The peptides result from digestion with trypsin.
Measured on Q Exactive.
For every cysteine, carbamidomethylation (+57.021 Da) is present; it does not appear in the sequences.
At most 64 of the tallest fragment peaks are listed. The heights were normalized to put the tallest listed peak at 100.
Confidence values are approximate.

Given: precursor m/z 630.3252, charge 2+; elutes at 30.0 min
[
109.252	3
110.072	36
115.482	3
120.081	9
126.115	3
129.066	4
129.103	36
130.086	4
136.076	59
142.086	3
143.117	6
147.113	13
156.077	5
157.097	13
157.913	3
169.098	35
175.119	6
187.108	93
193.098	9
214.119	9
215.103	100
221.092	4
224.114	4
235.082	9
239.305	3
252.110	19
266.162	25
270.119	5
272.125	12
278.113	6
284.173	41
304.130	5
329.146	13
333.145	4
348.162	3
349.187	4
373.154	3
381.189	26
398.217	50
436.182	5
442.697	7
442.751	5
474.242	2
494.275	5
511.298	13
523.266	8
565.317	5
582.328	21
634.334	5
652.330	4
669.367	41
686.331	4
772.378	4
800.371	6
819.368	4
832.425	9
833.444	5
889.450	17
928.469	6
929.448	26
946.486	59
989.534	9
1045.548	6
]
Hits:
#1 VDVGGYSAINHK | 99%
Precursor error: +4.2 ppm
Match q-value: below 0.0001
Protein match: NAD nucleotidase (nadN, A0AAE6ISJ6)
Location: 66-77
Assigned peaks:
147.113  y_1
284.173  y_2
398.217  y_3
511.298  y_4
582.328  y_5
669.367  y_6
832.425  y_7
889.450  y_8
946.486  y_9
1045.548  y_10
523.266  y_10++
215.103  b_2
129.103  y_1-H2O
130.086  y_1-NH3
266.162  y_2-H2O
381.189  y_3-NH3
494.275  y_4-NH3
565.317  y_5-NH3
652.330  y_6-NH3
928.469  y_9-H2O
929.448  y_9-NH3
187.108  a_2
157.097  VG internal
193.098  GY-CO internal
214.119  VGG internal
221.092  GY internal
224.114  NH-CO internal
252.110  NH internal
272.125  DVG internal
278.113  GGY internal
329.146  DVGG internal
110.072  immonium H
136.076  immonium Y